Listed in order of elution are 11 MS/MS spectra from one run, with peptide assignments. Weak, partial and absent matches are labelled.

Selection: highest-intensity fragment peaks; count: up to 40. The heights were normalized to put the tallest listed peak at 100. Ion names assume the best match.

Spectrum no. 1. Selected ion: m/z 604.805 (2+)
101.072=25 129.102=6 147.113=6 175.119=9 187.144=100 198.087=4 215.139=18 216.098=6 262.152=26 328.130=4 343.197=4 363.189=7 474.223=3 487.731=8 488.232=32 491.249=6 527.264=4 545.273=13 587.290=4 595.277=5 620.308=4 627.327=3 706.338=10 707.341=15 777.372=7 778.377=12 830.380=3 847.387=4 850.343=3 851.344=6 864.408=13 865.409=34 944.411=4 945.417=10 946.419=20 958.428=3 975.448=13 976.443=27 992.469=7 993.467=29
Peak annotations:
| m/z | ion |
|---|---|
| 147.11 | y1 |
| 363.19 | y3 |
| 491.25 | y4 |
| 706.34 | y6 |
| 777.37 | y7 |
| 864.41 | y8 |
| 992.47 | y9 |
| 215.14 | b2 |
| 343.20 | b3 |
| 129.10 | y1-H2O |
| 474.22 | y4-NH3 |
| 847.39 | y8-NH3 |
| 975.45 | y9-NH3 |
| 487.73 | y9-H2O^2 |
| 187.14 | a2 |
| 198.09 | int. QS-H2O |
| 216.10 | int. QS |
| 101.07 | imm Q |
| 488.23 | y9-H2O^2 iso1 |
| 707.34 | y6 iso1 |
| 778.38 | y7 iso1 |
| 865.41 | y8 iso1 |
| 976.44 | y9-NH3 iso1 |
| 993.47 | y9 iso1 |
Match: TIQSASQQTDK at M+2 (99%)

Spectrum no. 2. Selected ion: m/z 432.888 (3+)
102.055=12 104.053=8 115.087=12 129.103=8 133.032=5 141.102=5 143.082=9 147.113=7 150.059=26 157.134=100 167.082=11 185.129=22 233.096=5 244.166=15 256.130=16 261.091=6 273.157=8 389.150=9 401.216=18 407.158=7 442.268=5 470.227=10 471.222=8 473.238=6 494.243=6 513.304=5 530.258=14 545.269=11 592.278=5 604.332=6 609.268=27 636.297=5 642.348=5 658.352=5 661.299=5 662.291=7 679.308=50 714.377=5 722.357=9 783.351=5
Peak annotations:
| m/z | ion |
|---|---|
| 147.11 | y1 |
| 244.17 | y2 |
| 442.27 | y4 |
| 513.30 | y5 |
| 642.35 | y6 |
| 470.23 | b4 |
| 783.35 | b7 |
| 129.10 | y1-H2O |
| 636.30 | b6-H2O |
| 102.06 | imm E |
Match: KPEDPSEAPTPK at M+1 (90%)

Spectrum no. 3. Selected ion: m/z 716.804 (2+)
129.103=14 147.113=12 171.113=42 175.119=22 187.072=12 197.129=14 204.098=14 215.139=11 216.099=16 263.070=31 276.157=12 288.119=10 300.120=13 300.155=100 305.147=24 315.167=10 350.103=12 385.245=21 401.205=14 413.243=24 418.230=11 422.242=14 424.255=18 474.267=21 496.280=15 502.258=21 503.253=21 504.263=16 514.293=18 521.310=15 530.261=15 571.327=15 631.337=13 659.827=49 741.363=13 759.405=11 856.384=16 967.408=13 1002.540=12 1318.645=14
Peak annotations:
| m/z | ion |
|---|---|
| 741.36 | y7 |
| 856.38 | y8 |
| 263.07 | b2 |
| 350.10 | b3 |
| 967.41 | y9-NH3 |
Match: M(+15.99)DSVQDTGIDHQA (80%)

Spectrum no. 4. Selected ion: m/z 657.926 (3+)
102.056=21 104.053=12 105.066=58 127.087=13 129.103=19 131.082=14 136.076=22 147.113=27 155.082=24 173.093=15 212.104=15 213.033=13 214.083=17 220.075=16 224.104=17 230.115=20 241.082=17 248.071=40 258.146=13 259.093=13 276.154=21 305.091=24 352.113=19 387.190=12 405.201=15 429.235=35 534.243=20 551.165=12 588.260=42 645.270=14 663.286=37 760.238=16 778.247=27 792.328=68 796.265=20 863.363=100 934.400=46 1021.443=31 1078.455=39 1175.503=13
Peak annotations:
| m/z | ion |
|---|---|
| 147.11 | y1 |
| 276.15 | y2 |
| 405.20 | y3 |
| 534.24 | y4 |
| 663.29 | y5 |
| 792.33 | y6 |
| 863.36 | y7 |
| 934.40 | y8 |
| 1021.44 | y9 |
| 1078.46 | y10 |
| 1175.50 | y11 |
| 588.26 | y11^2 |
| 248.07 | b2 |
| 305.09 | b3 |
| 551.17 | b5 |
| 796.27 | b8 |
| 129.10 | y1-H2O |
| 258.15 | y2-H2O |
| 387.19 | y3-H2O |
| 645.27 | y5-H2O |
| 778.25 | b8-H2O |
| 220.08 | a2 |
| 127.09 | int. GP-CO |
| 155.08 | int. GP |
| 212.10 | int. GPG |
| 230.12 | int. SAA |
| 241.08 | int. EE-H2O |
| 259.09 | int. EE |
| 102.06 | imm E |
| 104.05 | imm M |
Match: SC(+57.02)GMDTSGPGSAAEEEEEK at M+1 (99%)

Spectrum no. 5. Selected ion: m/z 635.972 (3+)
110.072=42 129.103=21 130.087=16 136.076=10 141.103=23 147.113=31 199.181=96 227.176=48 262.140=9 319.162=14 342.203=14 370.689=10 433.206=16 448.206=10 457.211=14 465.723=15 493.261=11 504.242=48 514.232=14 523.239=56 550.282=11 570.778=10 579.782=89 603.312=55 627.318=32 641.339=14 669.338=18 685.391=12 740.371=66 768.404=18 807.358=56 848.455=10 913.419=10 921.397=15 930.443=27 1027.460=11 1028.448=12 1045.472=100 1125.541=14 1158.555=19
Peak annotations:
| m/z | ion |
|---|---|
| 807.36 | y7 |
| 921.40 | y8 |
| 685.39 | b6 |
| 848.46 | b7 |
| 493.26 | b8^2 |
| 550.28 | b9^2 |
| 627.32 | b11^2 |
| 141.10 | b2-H2O^2 |
| 110.07 | imm H |
| 136.08 | imm Y |
Match: K(+57.02)LSALDYHNPGGFNC(+57.02)R (20%) or KLSALD(+57.02)YHNPGGFNC(+57.02)R (10%)
These differ only in where the modification sits.

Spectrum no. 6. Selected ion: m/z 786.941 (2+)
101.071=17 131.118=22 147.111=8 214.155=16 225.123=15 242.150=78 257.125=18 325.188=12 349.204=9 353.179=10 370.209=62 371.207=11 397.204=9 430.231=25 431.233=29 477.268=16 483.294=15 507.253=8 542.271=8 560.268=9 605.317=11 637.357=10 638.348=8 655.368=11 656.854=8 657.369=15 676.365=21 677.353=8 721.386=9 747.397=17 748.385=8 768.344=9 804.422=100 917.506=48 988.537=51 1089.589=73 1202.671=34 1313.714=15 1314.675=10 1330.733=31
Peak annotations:
| m/z | ion |
|---|---|
| 147.11 | y1 |
| 349.20 | y3 |
| 477.27 | y5 |
| 605.32 | y6 |
| 676.37 | y7 |
| 747.40 | y8 |
| 804.42 | y9 |
| 917.51 | y10 |
| 988.54 | y11 |
| 1089.59 | y12 |
| 1202.67 | y13 |
| 1330.73 | y14 |
| 242.15 | b2 |
| 370.21 | b3 |
| 483.29 | b4 |
| 655.37 | b6 |
| 1313.71 | y14-NH3 |
| 656.85 | y14-H2O^2 |
| 657.37 | y14-NH3^2 |
| 721.39 | y15-NH3^2 |
| 225.12 | b2-NH3 |
| 353.18 | b3-NH3 |
| 637.36 | b6-H2O |
| 638.35 | b6-NH3 |
| 214.16 | a2 |
| 257.13 | int. QQ |
| 101.07 | imm Q |
Match: IQQLTALGAAQGATTK at M+1 (99%)

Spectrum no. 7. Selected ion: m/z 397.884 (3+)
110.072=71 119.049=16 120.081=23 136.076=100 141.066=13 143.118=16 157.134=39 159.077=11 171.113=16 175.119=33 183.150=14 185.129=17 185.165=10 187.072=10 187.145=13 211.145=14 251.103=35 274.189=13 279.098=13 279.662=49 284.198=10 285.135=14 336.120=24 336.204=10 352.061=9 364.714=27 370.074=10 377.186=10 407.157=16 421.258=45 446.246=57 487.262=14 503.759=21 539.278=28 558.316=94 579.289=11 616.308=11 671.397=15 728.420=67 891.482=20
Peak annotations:
| m/z | ion |
|---|---|
| 175.12 | y1 |
| 274.19 | y2 |
| 421.26 | y3 |
| 558.32 | y4 |
| 279.66 | y4^2 |
| 671.40 | y5 |
| 336.20 | y5^2 |
| 728.42 | y6 |
| 364.71 | y6^2 |
| 891.48 | y7 |
| 446.25 | y7^2 |
| 503.76 | y8^2 |
| 539.28 | y9^2 |
| 185.13 | b2 |
| 157.13 | a2 |
| 143.12 | int. GI-CO |
| 159.08 | int. AD-CO |
| 171.11 | int. GI |
| 187.07 | int. AD |
| 251.10 | int. DY-CO |
| 279.10 | int. DY |
| 285.14 | int. HF |
| 336.12 | int. DYG |
| 407.16 | int. ADYG |
| 110.07 | imm H |
| 120.08 | imm F |
| 136.08 | imm Y |
Match: IADYGIHFVR at M+1 (99%)

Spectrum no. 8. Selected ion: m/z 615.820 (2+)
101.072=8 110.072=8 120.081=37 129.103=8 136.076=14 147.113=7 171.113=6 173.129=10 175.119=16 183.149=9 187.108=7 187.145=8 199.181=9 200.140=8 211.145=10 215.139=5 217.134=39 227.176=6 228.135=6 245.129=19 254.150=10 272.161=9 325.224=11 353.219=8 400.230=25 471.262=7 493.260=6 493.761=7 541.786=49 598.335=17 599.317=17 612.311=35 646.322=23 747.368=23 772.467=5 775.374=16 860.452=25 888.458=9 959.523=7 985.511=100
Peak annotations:
| m/z | ion |
|---|---|
| 175.12 | y1 |
| 400.23 | y4 |
| 612.31 | y6 |
| 775.37 | y7 |
| 888.46 | y8 |
| 985.51 | y9 |
| 493.26 | y9^2 |
| 541.79 | y10^2 |
| 245.13 | b2 |
| 217.13 | a2 |
| 183.15 | int. PL-CO |
| 211.15 | int. PL |
| 471.26 | int. PPLY |
| 120.08 | imm F |
| 136.08 | imm Y |
| 493.76 | y9^2 iso1 |
Match: FPPLYPDGAPR at M+1 (99%)

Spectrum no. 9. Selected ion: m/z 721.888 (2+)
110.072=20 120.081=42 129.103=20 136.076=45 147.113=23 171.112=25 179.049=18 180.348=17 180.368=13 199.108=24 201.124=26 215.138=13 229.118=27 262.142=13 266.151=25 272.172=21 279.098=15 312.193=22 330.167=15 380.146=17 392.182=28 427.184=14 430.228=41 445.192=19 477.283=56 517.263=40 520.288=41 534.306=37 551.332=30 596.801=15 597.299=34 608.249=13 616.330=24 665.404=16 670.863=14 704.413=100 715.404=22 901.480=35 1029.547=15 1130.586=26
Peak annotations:
| m/z | ion |
|---|---|
| 147.11 | y1 |
| 262.14 | y2 |
| 430.23 | y4 |
| 517.26 | y5 |
| 616.33 | y6 |
| 715.40 | y7 |
| 901.48 | y8 |
| 1029.55 | y9 |
| 1130.59 | y10 |
| 670.86 | y12^2 |
| 199.11 | b2 |
| 312.19 | b3 |
| 129.10 | y1-H2O |
| 171.11 | a2 |
Match: TPLTQWVVSPADK at M+1 (99%)

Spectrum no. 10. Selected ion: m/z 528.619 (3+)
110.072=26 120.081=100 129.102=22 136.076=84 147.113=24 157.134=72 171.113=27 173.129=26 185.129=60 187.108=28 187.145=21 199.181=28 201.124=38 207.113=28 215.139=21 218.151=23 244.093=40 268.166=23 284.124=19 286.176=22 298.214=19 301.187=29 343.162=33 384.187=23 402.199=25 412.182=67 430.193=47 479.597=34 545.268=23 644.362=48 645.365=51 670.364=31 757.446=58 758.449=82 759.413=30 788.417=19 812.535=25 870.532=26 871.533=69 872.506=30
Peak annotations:
| m/z | ion |
|---|---|
| 147.11 | y1 |
| 218.15 | y2 |
| 788.42 | y7 |
| 670.36 | y12^2 |
| 479.60 | y13^3 |
| 129.10 | y1-H2O |
| 201.12 | y2-NH3 |
| 110.07 | imm H |
| 120.08 | imm F |
Match: FPSLLTHNEN(+0.98)LVAK (35%) or FPSLLTHN(+0.98)ENLVAK (30%)
These differ only in where the modification sits.

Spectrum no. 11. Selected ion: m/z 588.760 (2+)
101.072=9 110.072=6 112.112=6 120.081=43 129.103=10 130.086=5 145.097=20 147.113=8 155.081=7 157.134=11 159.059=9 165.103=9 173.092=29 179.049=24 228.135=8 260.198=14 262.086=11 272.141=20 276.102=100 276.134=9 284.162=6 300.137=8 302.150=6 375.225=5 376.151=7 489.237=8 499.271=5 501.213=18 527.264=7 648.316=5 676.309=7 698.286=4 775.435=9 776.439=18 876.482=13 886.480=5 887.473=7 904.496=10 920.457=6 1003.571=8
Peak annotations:
| m/z | ion |
|---|---|
| 179.05 | y1 |
| 276.10 | y2 |
| 501.21 | y5 |
| 262.09 | b2 |
| 676.31 | b6 |
| 648.32 | a6 |
| 302.15 | int. PGF |
| 527.26 | int. PGFPGA |
| 120.08 | imm F |
Match: TC(+57.02)LPGFPGAPC(+57.02) (65%)

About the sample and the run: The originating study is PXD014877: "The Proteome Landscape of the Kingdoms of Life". The sample: organism: Gallus gallus; fraction: high-pH fraction 7. Digestion of the proteins employed trypsin. For these measurements the instrument was Q Exactive and fragmentation was done by HCD.